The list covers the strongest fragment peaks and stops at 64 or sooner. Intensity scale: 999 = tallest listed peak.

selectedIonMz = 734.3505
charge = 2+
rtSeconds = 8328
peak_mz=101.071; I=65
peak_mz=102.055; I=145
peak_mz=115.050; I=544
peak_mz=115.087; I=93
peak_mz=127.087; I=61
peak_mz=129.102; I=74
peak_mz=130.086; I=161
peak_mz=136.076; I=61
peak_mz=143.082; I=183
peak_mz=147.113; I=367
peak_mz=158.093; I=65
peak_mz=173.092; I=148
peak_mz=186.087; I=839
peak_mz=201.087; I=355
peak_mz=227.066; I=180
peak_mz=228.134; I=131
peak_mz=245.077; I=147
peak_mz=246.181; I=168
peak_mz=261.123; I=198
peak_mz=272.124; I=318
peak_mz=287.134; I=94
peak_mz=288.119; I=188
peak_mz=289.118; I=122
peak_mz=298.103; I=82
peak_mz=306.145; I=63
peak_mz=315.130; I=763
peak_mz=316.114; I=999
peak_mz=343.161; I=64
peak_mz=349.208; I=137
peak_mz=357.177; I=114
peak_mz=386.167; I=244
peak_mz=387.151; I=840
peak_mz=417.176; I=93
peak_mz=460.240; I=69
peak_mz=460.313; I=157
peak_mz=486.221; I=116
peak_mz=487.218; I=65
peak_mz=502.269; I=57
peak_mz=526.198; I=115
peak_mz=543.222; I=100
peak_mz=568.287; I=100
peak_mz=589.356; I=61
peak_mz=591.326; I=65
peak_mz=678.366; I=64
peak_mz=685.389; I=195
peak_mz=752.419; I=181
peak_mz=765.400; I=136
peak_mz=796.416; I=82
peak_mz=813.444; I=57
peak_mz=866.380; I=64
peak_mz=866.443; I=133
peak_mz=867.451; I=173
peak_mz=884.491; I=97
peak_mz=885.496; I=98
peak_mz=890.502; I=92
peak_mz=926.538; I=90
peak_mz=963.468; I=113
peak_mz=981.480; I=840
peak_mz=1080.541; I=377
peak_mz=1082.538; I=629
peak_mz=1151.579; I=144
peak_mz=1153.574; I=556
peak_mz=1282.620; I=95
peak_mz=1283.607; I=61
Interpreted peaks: immonium E 102.055, b1 115.050, y1-H2O 129.102, y1-NH3 130.086, immonium Y 136.076, y1 147.113, a2 158.093, int AT 173.092, b2 186.087, int AE 201.087, y2 246.181, int AEA 272.124, a3 287.134, b3 315.130, b4 386.167, y4 460.313, b5 487.218, y10-H2O++ 568.287, y5 589.356, y6 752.419, y7 867.451, y8 981.480, y9 1082.538, y10 1153.574, y11 1282.620
Peptide: (carb)-AAEATNDYETLVK
Confidence in the match: firm, 99%
Modifications: carbamylation on the N-terminus; Monoisotopic mass: 1466.6889 Da; Explained intensity: 54%; Cleavages seen: 11 of 12; Protein: DNA excision repair protein ERCC-6-like (ERCC6L, Q2NKX8); Protein positions: 1193-1205; Observed mass: 1466.686 Da

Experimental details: organism=Homo sapiens. Conditions of this sample: material: cells; strain: 143B.TK- and its rho0 derivative (mixed); method: SILAC labelling, Q Exactive; silac mix: rho0 cells versus parental 143B.TK- cells. The peptides result from digestion with trypsin. MS/MS fragmentation: HCD.